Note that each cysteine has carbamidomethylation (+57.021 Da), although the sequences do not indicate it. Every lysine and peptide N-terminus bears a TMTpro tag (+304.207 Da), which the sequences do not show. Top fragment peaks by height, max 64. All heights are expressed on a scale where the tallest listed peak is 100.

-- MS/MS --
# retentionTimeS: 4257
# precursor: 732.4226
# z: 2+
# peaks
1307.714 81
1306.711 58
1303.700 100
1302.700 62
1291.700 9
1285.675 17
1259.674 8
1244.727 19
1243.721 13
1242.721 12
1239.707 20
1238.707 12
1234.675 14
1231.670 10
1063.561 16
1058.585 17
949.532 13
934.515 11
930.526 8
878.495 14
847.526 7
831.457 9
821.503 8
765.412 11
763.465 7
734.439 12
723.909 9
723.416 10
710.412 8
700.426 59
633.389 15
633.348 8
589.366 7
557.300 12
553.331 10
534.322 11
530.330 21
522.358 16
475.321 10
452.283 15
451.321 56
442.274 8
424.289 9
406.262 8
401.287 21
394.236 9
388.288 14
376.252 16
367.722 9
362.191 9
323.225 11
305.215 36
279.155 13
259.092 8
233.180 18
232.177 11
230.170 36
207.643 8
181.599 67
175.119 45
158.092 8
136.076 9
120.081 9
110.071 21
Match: TQVTAEELLR (confident)
PTMs: only the fixed ones
Elemental formula: C57[13C]7H111N15[15N]2O21
Mass error: -0.6 ppm
Explained intensity: 21%
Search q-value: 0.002
Source protein: Epiplakin (Eppk1, Q8R0W0)
Residues: 2187-2196
Stretches of unproven order: A5-E6
Ion assignments:
  158.092 y1-NH3
  175.119 y1
  305.215 intact tag
  401.287 y3
  406.262 b1
  530.330 y4
  534.322 b2
  633.389 b3
  723.416 prec-H2O²⁺
  723.909 prec-NH3²⁺
  734.439 b4
  831.457 y7
  930.526 y8
  934.515 b6
  1058.585 y9
  1063.561 b7

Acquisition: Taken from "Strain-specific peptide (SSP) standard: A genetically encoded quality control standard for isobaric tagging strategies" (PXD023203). Source species: Mus musculus. Mouse liver proteins digested with trypsin, peptides labelled with TMTpro 16-plex, pooled 1:1 across channels, C18 SPE; Orbitrap Eclipse LC-MS with hrMS2, SPS-MS3 or RTS-MS3 acquisition, with or without FAIMS. The sample: material: liver; mixed channels: liver from 8 mouse strains (129S1/SvImJ, A/J, C57BL/6J, CAST/EiJ, NOD/ShiLtJ, NZO/HlLtJ, PWK/PhJ, WSB/EiJ). Protein digestion was performed with trypsin. Spectra from Orbitrap Eclipse, fragmentation method HCD.